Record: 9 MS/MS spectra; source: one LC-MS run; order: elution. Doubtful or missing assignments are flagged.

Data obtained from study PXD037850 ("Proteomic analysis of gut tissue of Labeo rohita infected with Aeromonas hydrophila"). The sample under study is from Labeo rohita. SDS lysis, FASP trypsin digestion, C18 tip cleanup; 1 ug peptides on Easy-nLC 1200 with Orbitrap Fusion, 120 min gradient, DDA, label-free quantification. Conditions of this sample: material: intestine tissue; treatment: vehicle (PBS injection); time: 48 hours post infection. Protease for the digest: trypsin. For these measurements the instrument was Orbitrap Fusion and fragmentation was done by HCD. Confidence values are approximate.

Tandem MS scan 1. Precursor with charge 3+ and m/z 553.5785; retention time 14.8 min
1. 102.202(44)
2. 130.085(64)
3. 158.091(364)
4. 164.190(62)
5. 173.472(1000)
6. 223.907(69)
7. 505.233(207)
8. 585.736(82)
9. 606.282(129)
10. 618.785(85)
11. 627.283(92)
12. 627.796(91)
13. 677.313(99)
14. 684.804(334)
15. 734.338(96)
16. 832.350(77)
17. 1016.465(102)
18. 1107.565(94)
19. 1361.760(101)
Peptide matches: not identified

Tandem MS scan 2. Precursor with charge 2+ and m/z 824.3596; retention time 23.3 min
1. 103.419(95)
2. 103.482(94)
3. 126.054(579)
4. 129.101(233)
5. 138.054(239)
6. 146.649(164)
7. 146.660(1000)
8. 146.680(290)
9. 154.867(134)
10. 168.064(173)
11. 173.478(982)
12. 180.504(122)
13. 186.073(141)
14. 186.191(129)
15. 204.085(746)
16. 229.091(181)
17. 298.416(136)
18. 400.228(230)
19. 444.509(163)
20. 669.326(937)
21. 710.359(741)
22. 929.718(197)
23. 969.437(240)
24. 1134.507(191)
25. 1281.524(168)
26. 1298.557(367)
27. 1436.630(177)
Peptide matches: no confident match

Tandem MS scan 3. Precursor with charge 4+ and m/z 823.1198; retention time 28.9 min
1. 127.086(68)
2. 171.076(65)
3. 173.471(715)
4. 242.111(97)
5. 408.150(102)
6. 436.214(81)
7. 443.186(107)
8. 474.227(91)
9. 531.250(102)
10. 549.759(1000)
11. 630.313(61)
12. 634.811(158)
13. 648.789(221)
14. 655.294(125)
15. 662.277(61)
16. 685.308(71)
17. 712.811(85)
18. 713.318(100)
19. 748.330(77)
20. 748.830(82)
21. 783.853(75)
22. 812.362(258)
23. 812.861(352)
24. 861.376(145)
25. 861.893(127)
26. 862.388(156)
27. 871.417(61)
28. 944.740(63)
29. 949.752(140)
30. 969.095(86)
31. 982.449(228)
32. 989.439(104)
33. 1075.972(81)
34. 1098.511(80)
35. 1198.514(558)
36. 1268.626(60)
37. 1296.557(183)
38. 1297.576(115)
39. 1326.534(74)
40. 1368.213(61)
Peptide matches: unknown

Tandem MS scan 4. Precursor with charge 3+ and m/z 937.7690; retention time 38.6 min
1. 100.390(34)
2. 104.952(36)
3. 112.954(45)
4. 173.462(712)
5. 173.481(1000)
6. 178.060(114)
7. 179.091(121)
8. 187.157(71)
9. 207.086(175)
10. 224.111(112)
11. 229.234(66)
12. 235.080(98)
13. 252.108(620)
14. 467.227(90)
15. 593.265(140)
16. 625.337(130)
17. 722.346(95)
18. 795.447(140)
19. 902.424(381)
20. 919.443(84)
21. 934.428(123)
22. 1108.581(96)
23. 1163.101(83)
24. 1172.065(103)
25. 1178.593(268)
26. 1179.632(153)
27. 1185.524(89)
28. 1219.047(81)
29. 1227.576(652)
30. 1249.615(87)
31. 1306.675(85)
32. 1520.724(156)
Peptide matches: unassigned

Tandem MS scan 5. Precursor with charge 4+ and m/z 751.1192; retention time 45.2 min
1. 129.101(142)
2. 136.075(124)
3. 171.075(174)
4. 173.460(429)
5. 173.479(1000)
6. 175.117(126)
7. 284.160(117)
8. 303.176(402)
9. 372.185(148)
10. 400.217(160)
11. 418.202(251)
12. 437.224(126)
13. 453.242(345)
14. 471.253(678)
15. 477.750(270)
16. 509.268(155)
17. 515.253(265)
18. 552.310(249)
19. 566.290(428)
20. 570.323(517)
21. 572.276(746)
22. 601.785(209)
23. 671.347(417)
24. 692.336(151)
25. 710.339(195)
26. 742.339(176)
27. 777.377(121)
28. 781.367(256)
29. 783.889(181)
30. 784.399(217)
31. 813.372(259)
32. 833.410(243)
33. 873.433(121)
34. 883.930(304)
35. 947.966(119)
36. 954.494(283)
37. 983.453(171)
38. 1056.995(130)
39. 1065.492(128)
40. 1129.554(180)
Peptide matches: not identified

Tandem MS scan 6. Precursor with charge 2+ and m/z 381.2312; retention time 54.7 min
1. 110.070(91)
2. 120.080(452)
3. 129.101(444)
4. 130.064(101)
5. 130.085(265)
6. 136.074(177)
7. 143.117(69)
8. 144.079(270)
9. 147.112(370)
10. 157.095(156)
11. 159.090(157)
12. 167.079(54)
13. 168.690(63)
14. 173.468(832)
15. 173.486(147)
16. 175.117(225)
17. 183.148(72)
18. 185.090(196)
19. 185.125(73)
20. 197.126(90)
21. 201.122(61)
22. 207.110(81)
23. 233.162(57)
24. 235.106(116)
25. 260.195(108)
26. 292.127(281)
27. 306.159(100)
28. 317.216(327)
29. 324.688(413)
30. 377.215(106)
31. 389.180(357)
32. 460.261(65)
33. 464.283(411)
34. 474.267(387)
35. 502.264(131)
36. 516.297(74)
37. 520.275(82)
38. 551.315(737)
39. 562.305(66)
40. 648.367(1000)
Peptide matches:
1. IPSFGLK: near certain
Marked peaks:
y1+: 147.11
y2+: 260.20
y3+: 317.22
y4+: 464.28
y5+: 551.32
y6+: 648.37
y6++: 324.69
b5+: 502.26
y1-H2O+: 129.10
y1-NH3+: 130.09
a2+: 183.15
a5+: 474.27
int. PS-CO: 157.10
int. PS-H2O: 167.08
int. PS: 185.09
int. SF-CO: 207.11
int. SF: 235.11
int. SFG: 292.13
int. PSFG: 389.18
immonium F: 120.08

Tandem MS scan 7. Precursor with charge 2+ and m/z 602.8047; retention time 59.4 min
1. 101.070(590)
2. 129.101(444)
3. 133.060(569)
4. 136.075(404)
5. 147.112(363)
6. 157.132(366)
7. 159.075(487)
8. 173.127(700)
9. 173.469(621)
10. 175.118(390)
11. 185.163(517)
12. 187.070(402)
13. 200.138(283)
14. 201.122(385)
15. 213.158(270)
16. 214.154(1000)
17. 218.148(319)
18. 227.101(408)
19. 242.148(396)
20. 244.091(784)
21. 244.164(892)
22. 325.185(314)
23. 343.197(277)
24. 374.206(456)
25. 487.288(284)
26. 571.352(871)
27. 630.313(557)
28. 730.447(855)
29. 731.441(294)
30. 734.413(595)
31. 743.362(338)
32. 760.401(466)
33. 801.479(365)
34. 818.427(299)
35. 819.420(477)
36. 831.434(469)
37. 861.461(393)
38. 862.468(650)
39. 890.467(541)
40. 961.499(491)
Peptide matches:
1. DQC(cam)APLYIPK: very likely
Marked peaks:
y1+: 147.11
y2+: 244.16
y6+: 730.45
y7+: 801.48
b2+: 244.09
y1-H2O+: 129.10
int. PLY: 374.21
int. PLYI: 487.29
immonium Q: 101.07
immonium Y: 136.08

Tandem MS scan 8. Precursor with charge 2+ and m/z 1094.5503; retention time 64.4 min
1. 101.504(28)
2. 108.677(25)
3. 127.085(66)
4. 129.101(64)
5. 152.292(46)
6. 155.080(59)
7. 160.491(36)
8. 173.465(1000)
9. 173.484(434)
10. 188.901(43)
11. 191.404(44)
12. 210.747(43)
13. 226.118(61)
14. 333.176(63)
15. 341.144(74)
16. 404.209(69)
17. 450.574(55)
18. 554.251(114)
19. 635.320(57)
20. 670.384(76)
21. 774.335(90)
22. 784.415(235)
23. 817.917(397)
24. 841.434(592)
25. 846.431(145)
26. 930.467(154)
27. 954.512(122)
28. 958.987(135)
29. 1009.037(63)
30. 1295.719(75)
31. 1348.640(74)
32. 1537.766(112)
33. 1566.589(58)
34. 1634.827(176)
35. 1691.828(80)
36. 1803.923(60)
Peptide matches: unknown

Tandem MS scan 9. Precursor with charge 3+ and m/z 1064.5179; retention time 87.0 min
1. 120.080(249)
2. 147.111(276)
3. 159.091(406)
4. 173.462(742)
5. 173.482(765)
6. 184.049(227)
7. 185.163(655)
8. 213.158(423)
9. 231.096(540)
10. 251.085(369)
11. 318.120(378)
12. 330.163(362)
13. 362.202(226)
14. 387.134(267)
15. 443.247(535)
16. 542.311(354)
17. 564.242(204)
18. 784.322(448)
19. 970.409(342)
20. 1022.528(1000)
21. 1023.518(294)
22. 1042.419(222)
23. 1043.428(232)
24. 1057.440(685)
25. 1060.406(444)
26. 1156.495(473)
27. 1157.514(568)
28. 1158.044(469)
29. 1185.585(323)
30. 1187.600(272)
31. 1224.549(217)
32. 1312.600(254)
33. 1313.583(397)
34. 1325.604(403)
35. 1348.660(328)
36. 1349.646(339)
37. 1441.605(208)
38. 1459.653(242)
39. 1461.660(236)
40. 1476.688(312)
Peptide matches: not identified